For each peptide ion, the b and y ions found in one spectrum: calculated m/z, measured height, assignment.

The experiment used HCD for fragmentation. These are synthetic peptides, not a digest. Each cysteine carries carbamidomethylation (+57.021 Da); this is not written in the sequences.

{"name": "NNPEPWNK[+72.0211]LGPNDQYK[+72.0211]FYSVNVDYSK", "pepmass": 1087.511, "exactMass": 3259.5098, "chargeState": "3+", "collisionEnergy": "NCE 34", "peakList": [[1074.510, 100, "y9"], [911.447, 92, "y8"], [1221.579, 91, "y10"], [1222.585, 75, "b10"], [512.235, 63, "y4"], [397.208, 54, "y3"], [725.346, 54, "y6"], [1421.695, 45, "y11"], [229.093, 44, "b2"], [455.188, 41, "b4"], [824.415, 39, "y7"], [147.113, 38, "y1"], [234.145, 34, "y2"], [199.108, 24, "y3++"], [1052.480, 18, "b8"]]}

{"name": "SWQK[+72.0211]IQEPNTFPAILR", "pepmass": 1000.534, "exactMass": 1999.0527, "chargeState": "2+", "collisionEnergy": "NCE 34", "peakList": [[1028.589, 100, "y9"], [175.119, 86, "y1"], [274.119, 68, "b2"], [569.377, 57, "y5"], [602.293, 49, "b4"], [1285.690, 49, "y11"], [288.203, 38, "y2"], [402.177, 21, "b3"], [715.377, 16, "b5"], [643.349, 15, "y11++"], [1398.774, 13, "y12"]]}

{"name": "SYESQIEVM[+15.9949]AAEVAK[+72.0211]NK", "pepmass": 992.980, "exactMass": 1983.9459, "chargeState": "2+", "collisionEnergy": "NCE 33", "peakList": [[251.103, 100, "b2"], [532.309, 85, "y4"], [902.494, 71, "y8"], [380.145, 64, "b3"], [1277.641, 54, "y11"], [461.272, 39, "y3"], [1148.598, 38, "y10"], [261.156, 38, "y2"], [831.457, 37, "y7"], [1049.530, 37, "y9"], [631.377, 36, "y5"], [147.113, 36, "y1"], [760.420, 33, "y6"], [708.320, 24, "b6"]]}

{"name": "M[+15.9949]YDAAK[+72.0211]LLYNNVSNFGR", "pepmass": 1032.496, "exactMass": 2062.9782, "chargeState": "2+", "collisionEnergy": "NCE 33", "peakList": [[1070.501, 100, "y9"], [1183.585, 94, "y10"], [1296.670, 68, "y11"], [175.119, 62, "y1"], [426.133, 57, "b3"], [907.438, 57, "y8"], [580.284, 48, "y5"], [497.170, 42, "b4"], [311.106, 34, "b2"], [793.395, 33, "y7"], [1567.823, 27, "y13"], [568.207, 25, "b5"], [1496.786, 21, "y12"], [232.140, 18, "y2"]]}

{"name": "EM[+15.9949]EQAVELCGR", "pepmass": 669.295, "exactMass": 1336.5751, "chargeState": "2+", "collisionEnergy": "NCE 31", "peakList": [[175.119, 100, "y1"], [232.140, 35, "y2"], [277.085, 34, "b2"], [1061.504, 4, "y9"], [605.224, 4, "b5"], [534.186, 2, "b4"], [733.366, 1, "y6"], [833.335, 1, "b7"], [932.462, 1, "y8"]]}

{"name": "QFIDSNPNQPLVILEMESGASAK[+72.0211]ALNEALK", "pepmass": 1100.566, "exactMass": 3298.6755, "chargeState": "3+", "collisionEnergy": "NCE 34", "peakList": [[758.441, 100, "y7"], [1116.626, 92, "y10"], [574.320, 84, "y5"], [1044.474, 79, "b9"], [1244.684, 79, "y12"], [958.557, 77, "y8"], [1331.717, 71, "y13"], [687.404, 64, "y6"], [147.113, 51, "y1"], [1029.594, 50, "y9"], [331.234, 39, "y3"], [1187.663, 35, "y11"], [460.277, 30, "y4"], [1460.759, 28, "y14"], [1254.611, 28, "b11"], [276.134, 27, "b2"], [1353.680, 25, "b12"], [260.197, 25, "y2"], [389.218, 24, "b3"], [1591.800, 16, "y15"], [916.416, 15, "b8"], [504.245, 14, "b4"], [1833.926, 14, "y17"], [1466.764, 12, "b13"], [591.277, 11, "b5"], [1420.710, 10, "b26++"], [1720.842, 8, "y16"], [1141.527, 8, "b10"]]}